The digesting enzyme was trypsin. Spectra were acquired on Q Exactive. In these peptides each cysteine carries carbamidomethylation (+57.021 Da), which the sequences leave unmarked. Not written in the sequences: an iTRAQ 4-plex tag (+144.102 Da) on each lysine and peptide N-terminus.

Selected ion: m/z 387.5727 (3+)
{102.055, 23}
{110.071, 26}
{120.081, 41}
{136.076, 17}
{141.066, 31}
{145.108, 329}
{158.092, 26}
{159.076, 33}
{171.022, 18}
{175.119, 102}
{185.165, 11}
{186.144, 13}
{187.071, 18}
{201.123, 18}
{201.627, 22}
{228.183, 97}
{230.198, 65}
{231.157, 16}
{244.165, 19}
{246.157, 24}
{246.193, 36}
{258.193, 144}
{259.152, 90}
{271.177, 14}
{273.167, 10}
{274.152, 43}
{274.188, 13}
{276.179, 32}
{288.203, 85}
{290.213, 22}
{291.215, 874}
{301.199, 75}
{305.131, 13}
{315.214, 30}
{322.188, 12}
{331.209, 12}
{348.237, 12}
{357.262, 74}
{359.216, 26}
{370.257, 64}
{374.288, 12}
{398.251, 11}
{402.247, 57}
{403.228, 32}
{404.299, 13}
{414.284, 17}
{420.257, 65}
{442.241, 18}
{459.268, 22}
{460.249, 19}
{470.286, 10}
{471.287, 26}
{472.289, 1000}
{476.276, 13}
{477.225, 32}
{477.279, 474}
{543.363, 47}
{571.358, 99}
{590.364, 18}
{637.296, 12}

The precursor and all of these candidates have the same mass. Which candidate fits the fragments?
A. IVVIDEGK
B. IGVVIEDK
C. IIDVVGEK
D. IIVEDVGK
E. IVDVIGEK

Best fit: E
b and y ions matched to peaks: 5 for A, 4 for B, 4 for C, 3 for D and 8 for E.

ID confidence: fairly confident
What each peak is:
immonium E 102.055
intact tag 145.108
internal GE-CO 159.076
internal GE 187.071
y_2-H2O²⁺ 201.627
a_1 230.198
b_1 258.193
y_1-NH3 274.188
y_1 291.215
b_2 357.262
y_2-H2O 402.247
y_2-NH3 403.228
y_2 420.257
y_3-H2O 459.268
y_3-NH3 460.249
b_3 472.289
y_3 477.279
a_4 543.363
b_4 571.358
y_4 590.364